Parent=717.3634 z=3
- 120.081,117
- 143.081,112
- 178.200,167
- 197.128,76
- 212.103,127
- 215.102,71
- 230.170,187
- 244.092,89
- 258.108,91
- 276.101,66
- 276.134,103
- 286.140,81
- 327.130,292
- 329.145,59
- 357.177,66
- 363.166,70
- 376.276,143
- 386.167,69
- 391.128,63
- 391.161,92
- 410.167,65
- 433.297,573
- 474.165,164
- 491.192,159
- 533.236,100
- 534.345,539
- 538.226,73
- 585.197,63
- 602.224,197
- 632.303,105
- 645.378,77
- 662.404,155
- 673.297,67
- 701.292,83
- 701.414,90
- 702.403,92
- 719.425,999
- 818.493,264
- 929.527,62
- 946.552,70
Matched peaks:
y1	376.276
y2	433.297
y3	534.345
y4	662.404
y5	719.425
y6	818.493
y7	946.552
b2	143.081
b4	357.177
b7	632.303
y4-NH3	645.378
y5-H2O	701.414
y5-NH3	702.403
y7-NH3	929.527
int(VP)	197.128
int(PN)	212.103
int(VD)	215.102
int(DAG)	244.092
int(M[Oxidation]Q)	276.101
int(AGF)	276.134
int(AVD)	286.140
int(PND)	327.130
int(DM[Oxidation]Q)	391.128
int(DAGF)	391.161
int(PNDM[Oxidation])	474.165
int(PNDM[Oxidation]Q)	602.224
int(PNDM[Oxidation]QV)	701.292
imm(F)	120.081
cleaved tag	230.170
ID: AAVDAGFVPNDM[Oxidation]QVGQTGK[TMT6plex] [high]; or AAVDAGFVP[Oxidation]NDMQVGQTGK[TMT6plex] [very low]
Mods: oxidation on M12 and a TMT 6/10/11-plex tag on K19
Chemical formula: C89[13C]4H149N24[15N]O31S
Calculated mass: 2149.0677 Da
Protein: Electron transfer flavoprotein subunit alpha, mitochondrial (Etfa, Q99LC5)
Position in protein: 250-268
Observed mass: 2149.068 Da
Residues whose order the peaks leave open: V3-D4, A5-F7, V8-M12

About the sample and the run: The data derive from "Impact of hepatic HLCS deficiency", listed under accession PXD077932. The sample under study is from Mus musculus. Experimental condition: run type: fraction series; material: liver; genotype: Hlcs floxed; time: 24 h fasted; tmt mix: eGFP-injected control and iCre-injected Hlcs liver knockout; fraction: 24. enzyme=trypsin. The peptide ions were fragmented by HCD; the mass spectrometer was Orbitrap Fusion Lumos.